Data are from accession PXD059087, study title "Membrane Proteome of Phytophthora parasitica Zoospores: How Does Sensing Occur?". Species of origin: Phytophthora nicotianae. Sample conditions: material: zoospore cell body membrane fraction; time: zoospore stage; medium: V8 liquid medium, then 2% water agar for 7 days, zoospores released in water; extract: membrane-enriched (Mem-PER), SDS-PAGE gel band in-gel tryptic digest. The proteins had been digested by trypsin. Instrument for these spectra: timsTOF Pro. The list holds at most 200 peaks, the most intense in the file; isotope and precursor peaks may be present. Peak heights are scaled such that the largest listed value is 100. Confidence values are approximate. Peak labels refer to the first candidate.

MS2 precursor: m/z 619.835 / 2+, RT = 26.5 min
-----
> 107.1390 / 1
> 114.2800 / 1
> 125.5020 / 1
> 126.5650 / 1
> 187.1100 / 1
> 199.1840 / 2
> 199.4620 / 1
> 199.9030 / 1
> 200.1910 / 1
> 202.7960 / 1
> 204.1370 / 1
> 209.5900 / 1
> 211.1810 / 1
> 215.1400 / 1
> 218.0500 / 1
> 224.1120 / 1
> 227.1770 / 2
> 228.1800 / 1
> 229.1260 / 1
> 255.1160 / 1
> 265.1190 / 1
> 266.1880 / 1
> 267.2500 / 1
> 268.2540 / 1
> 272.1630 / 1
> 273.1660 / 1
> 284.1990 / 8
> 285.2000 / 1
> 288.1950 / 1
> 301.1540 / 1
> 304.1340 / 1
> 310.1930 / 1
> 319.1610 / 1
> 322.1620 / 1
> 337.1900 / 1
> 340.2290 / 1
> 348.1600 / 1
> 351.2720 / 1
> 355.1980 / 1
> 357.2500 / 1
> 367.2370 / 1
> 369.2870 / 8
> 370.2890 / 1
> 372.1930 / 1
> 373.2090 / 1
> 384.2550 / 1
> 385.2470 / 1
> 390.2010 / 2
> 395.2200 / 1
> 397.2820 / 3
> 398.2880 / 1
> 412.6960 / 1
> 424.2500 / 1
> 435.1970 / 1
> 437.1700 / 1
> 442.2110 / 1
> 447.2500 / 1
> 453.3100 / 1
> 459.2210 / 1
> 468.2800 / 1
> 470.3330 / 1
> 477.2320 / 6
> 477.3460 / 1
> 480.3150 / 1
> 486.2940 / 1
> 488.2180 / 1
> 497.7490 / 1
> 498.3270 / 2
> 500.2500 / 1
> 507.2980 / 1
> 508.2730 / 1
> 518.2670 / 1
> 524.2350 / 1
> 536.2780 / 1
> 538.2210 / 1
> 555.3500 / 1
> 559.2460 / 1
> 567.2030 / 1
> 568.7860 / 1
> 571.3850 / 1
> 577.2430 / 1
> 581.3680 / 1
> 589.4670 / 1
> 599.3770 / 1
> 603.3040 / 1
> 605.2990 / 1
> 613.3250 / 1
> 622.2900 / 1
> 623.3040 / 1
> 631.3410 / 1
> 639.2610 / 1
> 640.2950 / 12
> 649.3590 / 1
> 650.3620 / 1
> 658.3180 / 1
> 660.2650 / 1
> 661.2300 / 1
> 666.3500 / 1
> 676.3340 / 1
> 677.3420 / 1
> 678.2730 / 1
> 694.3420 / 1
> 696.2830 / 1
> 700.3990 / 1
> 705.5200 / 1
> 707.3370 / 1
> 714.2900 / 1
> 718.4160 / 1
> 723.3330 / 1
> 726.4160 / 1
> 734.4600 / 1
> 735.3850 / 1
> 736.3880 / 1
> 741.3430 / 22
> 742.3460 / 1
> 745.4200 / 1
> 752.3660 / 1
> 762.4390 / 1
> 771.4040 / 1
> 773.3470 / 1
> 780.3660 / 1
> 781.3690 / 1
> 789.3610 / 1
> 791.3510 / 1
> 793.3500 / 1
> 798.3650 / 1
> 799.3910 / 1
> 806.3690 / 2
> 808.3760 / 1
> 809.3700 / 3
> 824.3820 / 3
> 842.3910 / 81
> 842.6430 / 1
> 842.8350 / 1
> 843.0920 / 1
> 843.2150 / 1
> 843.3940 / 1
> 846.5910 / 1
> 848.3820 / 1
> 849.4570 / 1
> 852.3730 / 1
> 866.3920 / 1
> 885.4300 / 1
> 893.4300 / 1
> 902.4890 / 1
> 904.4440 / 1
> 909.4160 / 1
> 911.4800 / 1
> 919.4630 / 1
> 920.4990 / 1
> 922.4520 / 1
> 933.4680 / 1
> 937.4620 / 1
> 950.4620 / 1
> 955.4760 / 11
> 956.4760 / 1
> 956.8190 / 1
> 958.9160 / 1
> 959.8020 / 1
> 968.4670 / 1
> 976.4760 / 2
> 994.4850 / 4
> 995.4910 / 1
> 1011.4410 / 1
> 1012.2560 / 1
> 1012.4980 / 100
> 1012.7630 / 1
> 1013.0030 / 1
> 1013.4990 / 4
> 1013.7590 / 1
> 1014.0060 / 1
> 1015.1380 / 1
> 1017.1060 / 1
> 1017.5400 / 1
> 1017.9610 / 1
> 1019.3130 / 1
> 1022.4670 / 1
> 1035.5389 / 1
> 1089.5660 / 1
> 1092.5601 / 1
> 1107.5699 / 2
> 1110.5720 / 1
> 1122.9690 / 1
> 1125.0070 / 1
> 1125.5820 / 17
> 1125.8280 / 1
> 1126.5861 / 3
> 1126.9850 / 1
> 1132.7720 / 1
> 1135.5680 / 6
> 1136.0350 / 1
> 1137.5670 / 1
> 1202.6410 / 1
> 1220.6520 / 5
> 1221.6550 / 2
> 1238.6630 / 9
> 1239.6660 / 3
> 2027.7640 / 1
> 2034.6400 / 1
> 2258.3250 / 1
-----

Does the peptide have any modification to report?
The answer is no.

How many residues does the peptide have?
The peptide is 12 residues long.

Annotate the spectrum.
y_10 (1012.4980) | y_8 (842.3910) | y_7 (741.3430) | y_11 (1125.5820) | y_6 (640.2950) | y_9 (955.4760) | prec (1238.6630) | b_3 (284.1990) | a_4 (369.2870) | y_5 (477.2320) | y_10-H2O (994.4850) | y_10 iso1 (1013.4990) | prec iso1 (1239.6660) | y_8-H2O (824.3820) | y_11 iso1 (1126.5861) | b_4 (397.2820) | b_5 (498.3270) | b_2 (227.1770) | y_11-H2O (1107.5699) | y_4 (390.2010) | a_2 (199.1840) | y_3 (319.1610) | int. LGIT (385.2470) | y_7-H2O (723.3330) | y_10-H2O^2 (497.7490) | b_10 (1035.5389) | b_6 (599.3770) | b_5-H2O (480.3150) | a_4 iso1 (370.2890) | b_6-H2O (581.3680) | y_5-H2O (459.2210) | a_5 (470.3330) | y_7 iso1 (742.3460) | int. YSAD (437.1700) | b_3 iso1 (285.2000) | y_9 iso1 (956.4760) | b_7 (762.4390) | b_4 iso1 (398.2880) | int. GITT (373.2090) | y_6-H2O (622.2900) | int. GIT (272.1630) | y_2 (204.1370) | y_9-H2O (937.4620) | a_6 (571.3850) | y_10-H2O iso1 (995.4910) | y_4-H2O (372.1930) | y_8-H2O^2 (412.6960) | int. TY (265.1190) | int. IT (215.1400) | y_3-H2O (301.1540) | b_11 (1092.5601) | b_3-H2O (266.1880) | int. GIT iso1 (273.1660) | b_2 iso1 (228.1800) | y_2-NH3 (187.1100)

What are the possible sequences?
#1 LLGITTYSADGK [confident]

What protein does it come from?
Uncharacterized protein (AM587_10004340, A0A0W8CW84), residues 767 to 778; the same sequence is also encoded elsewhere (other genes: 1).